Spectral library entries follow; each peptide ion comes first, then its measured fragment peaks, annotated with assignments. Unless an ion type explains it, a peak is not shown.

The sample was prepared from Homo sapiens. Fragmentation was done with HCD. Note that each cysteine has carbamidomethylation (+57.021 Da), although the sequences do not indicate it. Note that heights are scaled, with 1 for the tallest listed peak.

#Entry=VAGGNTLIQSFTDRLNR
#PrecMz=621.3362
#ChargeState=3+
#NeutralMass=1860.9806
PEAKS
120.081=0.167 (imm F)
143.118=0.412 (a2)
171.113=0.192 (b2)
175.119=0.220 (y1)
229.094=0.045 (internal GGN)
242.150=0.043 (internal IQ)
402.247=0.053 (y3)
504.765=0.044 (y8++)
558.346=0.082 (y4)
560.283=0.041 (y9-NH3++)
568.793=0.114 (y9++)
625.336=0.253 (y10++)
681.878=0.249 (y11++)
732.401=0.169 (y12++)
789.422=0.108 (y13++)
817.934=0.201 (y14++)
837.439=0.086 (b9-NH3)
837.930=0.098 (y15-NH3++)
846.445=1.000 (y15++)
872.960=0.061 (y16-H2O++)
873.450=0.059 (y16-NH3++)
881.963=0.706 (y16++)
904.470=0.041 (y7-NH3)
991.496=0.108 (y8-NH3)
1008.521=0.040 (y8)
1119.554=0.166 (y9-NH3)
1232.640=0.089 (y10-NH3)
//
ID confidence: 99%

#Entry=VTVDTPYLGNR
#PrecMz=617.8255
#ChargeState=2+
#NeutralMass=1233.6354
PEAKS
112.088=0.087 (imm R-NH3)
136.076=0.235 (imm Y)
158.093=0.128 (y1-NH3)
173.129=0.956 (a2)
175.119=0.493 (y1)
183.113=0.351 (b2-H2O)
201.123=0.697 (b2)
215.103=0.127 (internal VD)
217.081=0.173 (internal DT)
261.125=0.089 (internal PY)
282.182=0.140 (b3-H2O)
316.150=0.242 (internal TVD)
346.185=0.152 (y3)
459.269=0.086 (y4)
622.333=0.105 (y5)
702.356=0.045 (y6-NH3)
719.384=1.000 (y6)
820.432=0.589 (y7)
917.451=0.148 (y8-H2O)
935.459=0.741 (y8)
1016.518=0.078 (y9-H2O)
1034.526=0.384 (y9)
1135.572=0.112 (y10)
//
ID confidence: 99%

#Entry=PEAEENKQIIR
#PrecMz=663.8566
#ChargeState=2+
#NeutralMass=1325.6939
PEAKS
173.093=0.076 (internal EA-CO)
175.121=0.876 (y1)
183.078=0.112 (internal EA-H2O)
199.109=0.946 (a2)
201.087=0.088 (internal EA)
227.105=1.000 (b2)
271.176=0.112 (y2-NH3)
288.205=0.366 (y2)
298.143=0.723 (b3)
401.291=0.386 (y3)
529.349=0.559 (y4)
657.445=0.172 (y5)
771.490=0.814 (y6)
900.535=0.645 (y7)
908.411=0.178 (b8-H2O)
1029.569=0.551 (y8)
1100.619=0.892 (y9)
//
ID confidence: 99%

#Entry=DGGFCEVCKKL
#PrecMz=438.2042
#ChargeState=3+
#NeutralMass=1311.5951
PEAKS
102.055=0.072 (imm E)
115.050=0.084 (internal GG)
120.080=0.893 (imm F)
132.102=0.077 (y1)
133.043=0.188 (imm C(cam))
145.060=0.345 (a2)
173.055=0.341 (b2)
177.102=0.313 (internal GF-CO)
205.097=0.104 (internal GF)
212.069=0.056 (b3-H2O)
230.078=0.073 (b3)
260.108=0.062 (internal VC)
260.196=0.143 (y2)
262.086=0.060 (internal CE-CO)
280.113=0.050 (internal FC-CO)
289.132=0.166 (internal CK)
290.079=0.084 (internal CE)
308.105=0.067 (internal FC)
361.850=0.183 (y8+++)
388.290=0.078 (y3)
388.720=0.083 (y6++)
417.230=0.100 (internal CKK)
460.221=0.134 (y7-NH3++)
468.734=1.000 (y7++)
542.268=0.349 (y8++)
548.323=0.274 (y4)
549.176=0.066 (internal CEVC)
570.780=0.284 (y9++)
599.290=0.652 (y10++)
647.387=0.136 (y5)
776.435=0.195 (y6)
936.456=0.235 (y7)
//
ID confidence: 99%